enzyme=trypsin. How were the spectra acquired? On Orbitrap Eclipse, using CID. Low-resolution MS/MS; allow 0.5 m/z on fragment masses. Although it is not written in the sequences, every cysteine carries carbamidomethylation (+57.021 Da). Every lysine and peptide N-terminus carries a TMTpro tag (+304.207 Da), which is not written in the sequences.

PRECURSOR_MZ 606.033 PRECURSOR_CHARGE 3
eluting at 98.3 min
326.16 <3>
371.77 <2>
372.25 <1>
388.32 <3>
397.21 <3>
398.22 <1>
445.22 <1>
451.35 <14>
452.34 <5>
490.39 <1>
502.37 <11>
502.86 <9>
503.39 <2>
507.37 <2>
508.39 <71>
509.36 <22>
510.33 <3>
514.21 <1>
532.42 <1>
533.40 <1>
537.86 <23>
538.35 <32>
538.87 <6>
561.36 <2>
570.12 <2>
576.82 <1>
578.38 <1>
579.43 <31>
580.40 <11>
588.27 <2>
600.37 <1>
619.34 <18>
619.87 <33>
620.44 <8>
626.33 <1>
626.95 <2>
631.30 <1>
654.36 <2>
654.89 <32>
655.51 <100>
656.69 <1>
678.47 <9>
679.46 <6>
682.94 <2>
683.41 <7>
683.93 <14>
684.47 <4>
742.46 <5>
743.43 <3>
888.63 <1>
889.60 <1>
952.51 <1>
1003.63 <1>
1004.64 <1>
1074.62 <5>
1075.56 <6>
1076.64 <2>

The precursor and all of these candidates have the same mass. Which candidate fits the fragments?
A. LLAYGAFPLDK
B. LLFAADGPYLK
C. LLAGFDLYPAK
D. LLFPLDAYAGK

LLFPLDAYAGK, candidate D.

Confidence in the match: 99%
Ions assigned:
- y2, 508.39
- b9++, 654.89
- y3, 579.43
- b7++, 537.86
- y2 iso1, 509.36
- b8++, 619.34
- y1, 451.35
- b6++, 502.37
- y3 iso1, 580.40
- b3, 678.47
- b10++, 683.41
- y4, 742.46
- b7, 1074.62
- y1 iso1, 452.34
- b4++, 388.32
- y4 iso1, 743.43
- y4++, 371.77
- y8++, 570.12
- b6, 1003.63
- b5, 888.63